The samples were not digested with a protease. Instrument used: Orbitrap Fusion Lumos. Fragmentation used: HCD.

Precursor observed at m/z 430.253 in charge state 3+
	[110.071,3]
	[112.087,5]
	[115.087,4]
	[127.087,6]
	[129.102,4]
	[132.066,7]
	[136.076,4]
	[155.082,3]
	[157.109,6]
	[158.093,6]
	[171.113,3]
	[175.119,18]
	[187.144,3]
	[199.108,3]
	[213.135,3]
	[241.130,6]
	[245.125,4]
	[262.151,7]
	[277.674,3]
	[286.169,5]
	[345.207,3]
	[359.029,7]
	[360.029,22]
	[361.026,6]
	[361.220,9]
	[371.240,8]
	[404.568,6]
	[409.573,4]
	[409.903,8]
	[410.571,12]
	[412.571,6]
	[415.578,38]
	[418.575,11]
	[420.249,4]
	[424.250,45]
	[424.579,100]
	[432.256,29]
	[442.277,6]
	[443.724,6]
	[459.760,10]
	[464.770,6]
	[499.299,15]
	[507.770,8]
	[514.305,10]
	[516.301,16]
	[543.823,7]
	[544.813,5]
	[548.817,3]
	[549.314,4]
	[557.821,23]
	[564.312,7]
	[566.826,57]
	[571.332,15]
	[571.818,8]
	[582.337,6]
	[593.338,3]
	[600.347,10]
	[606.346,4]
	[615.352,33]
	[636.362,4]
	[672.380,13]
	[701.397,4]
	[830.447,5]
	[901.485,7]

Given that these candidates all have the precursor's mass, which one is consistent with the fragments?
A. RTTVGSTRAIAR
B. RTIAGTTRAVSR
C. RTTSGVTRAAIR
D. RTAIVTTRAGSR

B, namely RTIAGTTRAVSR.

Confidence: firm
Explained peaks:
ion	m/z
y1	175.119
y2	262.151
y3	361.220
y4	432.256
y6++	345.207
y9++	459.760
y10++	516.301
y11++	566.826
b3	371.240
b4	442.277
b5	499.299
b6	600.347
b7	701.397
b9++	464.770
b10++	514.305
b11++	557.821
y1-H2O	157.109
y1-NH3	158.093
y2-NH3	245.125
y5-NH3	571.332
y5-NH3++	286.169
y6-NH3	672.380
y8-NH3	830.447
y9-NH3	901.485
b2-NH3	241.130
b6-H2O	582.337
b8-H2O++	420.249
b11-H2O++	548.817
p-H2O+++	424.250
p-NH3+++	424.579
internal AV	171.113
imm. R-NH3	112.087
b11-H2O++ M+1	549.314